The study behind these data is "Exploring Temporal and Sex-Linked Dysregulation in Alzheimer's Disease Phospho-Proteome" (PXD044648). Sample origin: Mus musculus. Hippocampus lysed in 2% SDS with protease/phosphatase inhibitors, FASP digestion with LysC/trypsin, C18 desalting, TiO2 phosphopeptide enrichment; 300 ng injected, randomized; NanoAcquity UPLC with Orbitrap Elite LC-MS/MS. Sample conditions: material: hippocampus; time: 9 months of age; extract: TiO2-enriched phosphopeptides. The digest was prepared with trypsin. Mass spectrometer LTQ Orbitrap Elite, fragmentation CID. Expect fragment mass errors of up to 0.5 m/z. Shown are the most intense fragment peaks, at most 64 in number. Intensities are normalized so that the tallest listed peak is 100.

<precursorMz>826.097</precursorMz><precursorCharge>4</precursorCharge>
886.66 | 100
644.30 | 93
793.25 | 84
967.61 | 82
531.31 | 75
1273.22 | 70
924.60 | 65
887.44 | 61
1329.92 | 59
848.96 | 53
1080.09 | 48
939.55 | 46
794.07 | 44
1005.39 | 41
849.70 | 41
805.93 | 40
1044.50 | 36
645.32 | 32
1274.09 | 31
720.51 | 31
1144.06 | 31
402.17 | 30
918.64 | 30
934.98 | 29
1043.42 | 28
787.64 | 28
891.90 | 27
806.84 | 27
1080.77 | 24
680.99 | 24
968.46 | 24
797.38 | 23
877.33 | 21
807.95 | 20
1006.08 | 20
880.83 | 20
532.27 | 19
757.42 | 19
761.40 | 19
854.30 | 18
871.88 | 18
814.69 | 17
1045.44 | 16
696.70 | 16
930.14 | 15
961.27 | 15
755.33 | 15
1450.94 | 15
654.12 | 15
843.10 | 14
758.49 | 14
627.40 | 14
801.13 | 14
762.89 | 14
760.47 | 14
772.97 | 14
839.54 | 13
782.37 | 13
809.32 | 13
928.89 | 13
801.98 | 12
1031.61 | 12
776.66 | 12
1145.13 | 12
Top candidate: SVVNS[+79.9663]PHHS[+79.9663]TQS[+79.9663]DTC[+57.0215]PLAQEEILEINR [speculative, 15%]; or S[+79.9663]VVNS[+79.9663]PHHS[+79.9663]TQSDTC[+57.0215]PLAQEEILEINR [speculative, 10%]; or S[+79.9663]VVNS[+79.9663]PHHSTQS[+79.9663]DTC[+57.0215]PLAQEEILEINR [speculative, 10%]; or SVVNS[+79.9663]PHHST[+79.9663]QS[+79.9663]DTC[+57.0215]PLAQEEILEINR [speculative, 10%]; or anything else [tentative, 55%]
Localization is not certain.
Observed mass: 3300.359 Da
Peak annotations for the leading candidate:
m/z 402.17: y3
m/z 531.31: y4
m/z 532.27: y4 isotope
m/z 627.40: y5-NH3
m/z 644.30: y5
m/z 645.32: y5 isotope
m/z 696.70: b17+++
m/z 720.51: b18+++
m/z 757.42: y6
m/z 793.25: y13++
m/z 886.66: y7
m/z 924.60: b23+++
m/z 939.55: b15++
m/z 967.61: b24+++
m/z 1005.39: b25+++
m/z 1043.42: b26+++
m/z 1044.50: b17++
m/z 1080.09: b18++
m/z 1144.06: b19++
m/z 1273.22: b21++
m/z 1329.92: b22++
m/z 1450.94: b24++